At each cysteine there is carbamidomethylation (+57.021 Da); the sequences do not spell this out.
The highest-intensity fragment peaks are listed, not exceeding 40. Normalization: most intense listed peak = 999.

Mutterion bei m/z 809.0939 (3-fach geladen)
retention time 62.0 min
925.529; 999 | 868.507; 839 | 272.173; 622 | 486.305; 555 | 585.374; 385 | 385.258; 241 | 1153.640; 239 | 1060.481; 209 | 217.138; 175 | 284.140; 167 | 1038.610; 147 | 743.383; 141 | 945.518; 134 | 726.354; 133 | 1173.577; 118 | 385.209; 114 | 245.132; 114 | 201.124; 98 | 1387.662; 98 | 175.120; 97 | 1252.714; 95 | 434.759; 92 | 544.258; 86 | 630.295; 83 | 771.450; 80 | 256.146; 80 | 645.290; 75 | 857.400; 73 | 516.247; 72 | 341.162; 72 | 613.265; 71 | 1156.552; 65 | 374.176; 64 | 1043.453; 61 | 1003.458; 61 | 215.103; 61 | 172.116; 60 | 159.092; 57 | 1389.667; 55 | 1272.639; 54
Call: MLEAANLMEGLVDIGPWVTLPR
Conf.: 0.99
Molecular formula: C109H177N27O31S2
Calculated mass: 2424.2545 Da
From protein: Zinc finger protein 44 (ZNF44, P15621)
Position in protein: 14-35
Peak assignments:
  175.120 y1
  272.173 y2
  385.258 y3
  486.305 y4
  585.374 y5
  771.450 y6
  868.507 y7
  434.759 y7++
  925.529 y8
  1038.610 y9
  1153.640 y10
  1252.714 y11
  245.132 b2
  374.176 b3
  516.247 b5
  630.295 b6
  743.383 b7
  1003.458 b9
  1060.481 b10
  1173.577 b11
  1272.639 b12
  1387.662 b13
  613.265 b6-NH3
  726.354 b7-NH3
  857.400 b8-NH3
  1043.453 b10-NH3
  1156.552 b11-NH3
  217.138 a2
  201.124 internal-VT
  215.103 internal-VD
  256.146 internal-PW-CO
  284.140 internal-PW
  341.162 internal-GPW
  385.209 internal-LEAA
  159.092 imm. W

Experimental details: Sample organism: Homo sapiens. Proteins were cut into peptides with trypsin. Fragmentation by HCD.